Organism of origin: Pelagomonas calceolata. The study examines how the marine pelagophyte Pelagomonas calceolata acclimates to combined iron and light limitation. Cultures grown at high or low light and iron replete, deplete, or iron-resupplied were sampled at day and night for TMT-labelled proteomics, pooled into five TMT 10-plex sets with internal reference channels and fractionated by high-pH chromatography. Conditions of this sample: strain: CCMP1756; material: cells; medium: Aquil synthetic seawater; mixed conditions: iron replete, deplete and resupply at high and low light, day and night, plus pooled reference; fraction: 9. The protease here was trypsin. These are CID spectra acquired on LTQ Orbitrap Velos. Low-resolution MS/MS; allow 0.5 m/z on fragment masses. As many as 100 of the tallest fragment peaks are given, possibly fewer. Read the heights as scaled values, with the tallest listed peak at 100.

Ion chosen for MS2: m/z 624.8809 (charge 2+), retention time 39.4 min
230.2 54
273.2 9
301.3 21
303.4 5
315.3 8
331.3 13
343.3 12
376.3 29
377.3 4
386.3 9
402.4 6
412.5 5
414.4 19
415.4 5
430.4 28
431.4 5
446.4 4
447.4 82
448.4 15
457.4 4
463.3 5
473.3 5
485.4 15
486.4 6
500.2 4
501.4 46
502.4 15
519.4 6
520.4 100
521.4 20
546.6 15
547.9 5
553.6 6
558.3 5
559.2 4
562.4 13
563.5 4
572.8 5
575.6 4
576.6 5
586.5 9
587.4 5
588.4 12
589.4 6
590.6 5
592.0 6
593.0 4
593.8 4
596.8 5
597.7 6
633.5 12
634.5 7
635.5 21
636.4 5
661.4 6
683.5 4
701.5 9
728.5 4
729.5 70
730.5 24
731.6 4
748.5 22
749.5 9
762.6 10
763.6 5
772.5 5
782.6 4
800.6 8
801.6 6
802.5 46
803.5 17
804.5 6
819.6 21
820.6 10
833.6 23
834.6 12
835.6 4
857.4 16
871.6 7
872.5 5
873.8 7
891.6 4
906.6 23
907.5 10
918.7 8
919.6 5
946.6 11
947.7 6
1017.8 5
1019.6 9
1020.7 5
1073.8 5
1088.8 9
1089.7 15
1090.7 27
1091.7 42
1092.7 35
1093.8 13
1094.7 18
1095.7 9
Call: (+229.16)-ISASVDAK(+229.16) (confidence 0.99)
Modifications: a TMT 6/10/11-plex tag on the N-terminus and a TMT 6/10/11-plex tag on K8; Monoisotopic mass: 1247.7491 Da; Mass error: -1.5 ppm; Matched intensity: 34%; Backbone bonds with an ion: 7 of 7; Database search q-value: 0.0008
Peak identities: 315.3 [a1] | 331.3 [y4^2] | 343.3 [b1] | 376.3 [y1] | 377.3 [y1 13C] | 402.4 [a2] | 430.4 [b2] | 431.4 [b2 13C] | 447.4 [y2] | 448.4 [y2 13C] | 473.3 [a3] | 501.4 [b3] | 502.4 [b3 13C] | 562.4 [y3] | 563.5 [y3 13C] | 588.4 [b4] | 589.4 [b4 13C] | 661.4 [y4] | 748.5 [y5] | 749.5 [y5 13C] | 802.5 [b6] | 803.5 [b6 13C] | 819.6 [y6] | 820.6 [y6 13C] | 906.6 [y7] | 907.5 [y7 13C]